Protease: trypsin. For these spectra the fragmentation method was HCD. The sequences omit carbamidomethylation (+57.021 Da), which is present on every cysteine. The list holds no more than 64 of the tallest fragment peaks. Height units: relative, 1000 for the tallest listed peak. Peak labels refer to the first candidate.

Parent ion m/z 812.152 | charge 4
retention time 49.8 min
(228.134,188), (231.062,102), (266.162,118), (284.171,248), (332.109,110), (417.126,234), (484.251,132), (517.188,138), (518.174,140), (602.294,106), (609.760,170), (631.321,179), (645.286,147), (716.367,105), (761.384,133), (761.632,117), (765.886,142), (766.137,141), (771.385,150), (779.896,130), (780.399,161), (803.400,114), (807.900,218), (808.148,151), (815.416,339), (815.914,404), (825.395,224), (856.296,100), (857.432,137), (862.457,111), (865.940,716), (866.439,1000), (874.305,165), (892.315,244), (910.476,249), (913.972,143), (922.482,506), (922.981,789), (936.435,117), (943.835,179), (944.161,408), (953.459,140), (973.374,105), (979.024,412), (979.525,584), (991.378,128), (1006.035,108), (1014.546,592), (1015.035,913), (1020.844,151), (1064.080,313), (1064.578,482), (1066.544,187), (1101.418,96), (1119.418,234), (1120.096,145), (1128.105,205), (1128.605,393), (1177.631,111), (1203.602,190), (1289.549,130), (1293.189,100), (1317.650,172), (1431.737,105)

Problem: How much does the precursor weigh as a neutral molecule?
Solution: It is 3244.579 Da, since (m/z − 1.00728) × 4 gives that value.

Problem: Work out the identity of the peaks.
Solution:
284.171	y2
484.251	y4
631.321	y5
825.395	y7
953.459	y8
1066.544	y9
1203.602	y10
1317.650	y11
779.896	y13++
815.416	y14++
865.940	y15++
922.482	y16++
979.024	y17++
1014.546	y18++
1064.080	y19++
1128.105	y20++
1177.631	y21++
943.835	y26+++
417.126	b4
518.174	b5
892.315	b9
991.378	b10
1289.549	b13
266.162	y2-H2O
936.435	y8-NH3
771.385	y13-NH3++
857.432	y15-NH3++
913.972	y16-NH3++
1006.035	y18-NH3++
874.305	b9-H2O
973.374	b10-H2O
807.900	p-NH3++++
228.134	internal-VQ
231.062	internal-N[Deamidated]D
332.109	internal-N[Deamidated]DT
780.399	y13++ isotope
808.148	p-NH3++++ isotope
815.914	y14++ isotope
866.439	y15++ isotope
922.981	y16++ isotope
979.525	y17++ isotope
1064.578	y19++ isotope
1128.605	y20++ isotope

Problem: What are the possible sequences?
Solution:
  DAN[Deamidated]DTGSTEVQVALLTAQINHLQGHFAEHK (prob. 0.90)